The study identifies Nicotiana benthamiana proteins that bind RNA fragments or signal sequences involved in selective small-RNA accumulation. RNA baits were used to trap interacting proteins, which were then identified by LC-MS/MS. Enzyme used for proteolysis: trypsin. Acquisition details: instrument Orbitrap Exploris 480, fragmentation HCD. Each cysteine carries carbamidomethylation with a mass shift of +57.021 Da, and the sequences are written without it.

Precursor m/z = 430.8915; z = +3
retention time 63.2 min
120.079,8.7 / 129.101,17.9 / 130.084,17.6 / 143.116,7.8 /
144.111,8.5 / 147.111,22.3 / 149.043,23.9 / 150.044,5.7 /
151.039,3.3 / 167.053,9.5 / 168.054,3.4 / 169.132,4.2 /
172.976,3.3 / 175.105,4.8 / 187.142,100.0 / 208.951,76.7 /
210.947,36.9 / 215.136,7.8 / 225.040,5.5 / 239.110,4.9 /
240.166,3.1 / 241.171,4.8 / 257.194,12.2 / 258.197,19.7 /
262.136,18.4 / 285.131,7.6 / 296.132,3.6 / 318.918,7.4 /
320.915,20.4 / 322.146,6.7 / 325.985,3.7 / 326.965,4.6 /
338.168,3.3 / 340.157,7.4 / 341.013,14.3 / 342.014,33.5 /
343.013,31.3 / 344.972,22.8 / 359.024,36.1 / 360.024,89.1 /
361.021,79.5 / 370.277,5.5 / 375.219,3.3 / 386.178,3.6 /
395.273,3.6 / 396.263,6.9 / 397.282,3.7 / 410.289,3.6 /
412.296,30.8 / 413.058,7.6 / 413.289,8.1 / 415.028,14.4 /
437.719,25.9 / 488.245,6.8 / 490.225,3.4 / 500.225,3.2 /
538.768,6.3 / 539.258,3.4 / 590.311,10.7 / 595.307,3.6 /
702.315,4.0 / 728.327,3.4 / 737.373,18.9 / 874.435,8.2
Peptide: TLTTHFTNIDK
Match probability: 90%
Chemical formula: C57H91N15O19 | Monoisotopic mass: 1289.6616 Da | Mass error: -6.9 ppm | Cleavages seen: 9 of 10 | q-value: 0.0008 | Precursor neutral mass: 1289.653 Da | Residues the ladder does not order: T7-N8
Marked peaks:
120.079	imm. F
129.101	y1-H2O
130.084	y1-NH3
147.111	y1
187.142	a2
215.136	b2
262.136	y2
322.146	int(TTH-H2O)
340.157	int(TTH)
375.219	y3
386.178	int(THF)
437.719	y7 2+
488.245	y8 2+
538.768	y9 2+
590.311	y5
595.307	y10 2+
737.373	y6
874.435	y7